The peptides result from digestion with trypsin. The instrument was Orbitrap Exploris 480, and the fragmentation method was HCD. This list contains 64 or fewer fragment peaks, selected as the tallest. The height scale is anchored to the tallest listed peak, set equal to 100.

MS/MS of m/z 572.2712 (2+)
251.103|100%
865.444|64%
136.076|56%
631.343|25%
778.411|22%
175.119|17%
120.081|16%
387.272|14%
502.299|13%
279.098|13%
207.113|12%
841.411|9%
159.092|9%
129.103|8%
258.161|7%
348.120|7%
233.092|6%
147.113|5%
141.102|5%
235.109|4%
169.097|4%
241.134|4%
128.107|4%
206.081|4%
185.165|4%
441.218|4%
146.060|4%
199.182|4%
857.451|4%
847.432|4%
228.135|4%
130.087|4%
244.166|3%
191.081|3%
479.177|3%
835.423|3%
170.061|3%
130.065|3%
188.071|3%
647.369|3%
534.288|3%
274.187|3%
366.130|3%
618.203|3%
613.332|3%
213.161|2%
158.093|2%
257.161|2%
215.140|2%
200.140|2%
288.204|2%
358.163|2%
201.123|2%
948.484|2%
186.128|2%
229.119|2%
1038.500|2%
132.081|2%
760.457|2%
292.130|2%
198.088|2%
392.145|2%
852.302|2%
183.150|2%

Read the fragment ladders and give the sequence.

The precursor at m/z 572.2712 with charge 2+ has a neutral mass of 1142.528 Da.

y series read C-terminus first; origin at water plus a proton (19.018):
y1 175.119: +156.101 = R
y2 274.187: +99.068 = V
y3 387.272: +113.085 = L/I
y4 502.299: +115.027 = D
y5 631.343: +129.044 = E
y6 778.411: +147.068 = F
y7 865.444: +87.033 = S
Step from the final y ion to the whole peptide (MH+): 278.09 = possibly D + Y, or F + M, or M + M(+15.99)

Reading the b ions from the N-terminus, with a proton (1.007) as the start:
b2 279.098: +278.091 = possibly D + Y, or F + M, or M + M(+15.99)
b3 366.130: +87.032 = S

That gives [278.091]SFEDLVR; these steps do not settle the rest. Mass does not tell L from I, so L stands for either.

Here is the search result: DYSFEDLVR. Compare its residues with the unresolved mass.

- DY: calculated 278.090, observed 278.091
Peptide mass: 1142.524 Da (calculated).

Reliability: 0.99
Labelled peaks: 120.081: F immonium, 136.076: Y immonium, 158.093: y1-NH3, 175.119: y1, 185.165: int(LV-CO), 201.123: int(DL-CO), 207.113: int(SF-CO), 213.161: int(LV), 229.119: int(DL), 235.109: int(SF), 251.103: a2, 257.161: y2-NH3, 274.187: y2, 279.098: b2, 348.120: b3-H2O, 358.163: int(EDL), 366.130: b3, 387.272: y3, 392.145: int(FED), 479.177: int(SFED), 502.299: y4, 613.332: y5-H2O, 631.343: y5, 778.411: y6, 847.432: y7-H2O, 865.444: y7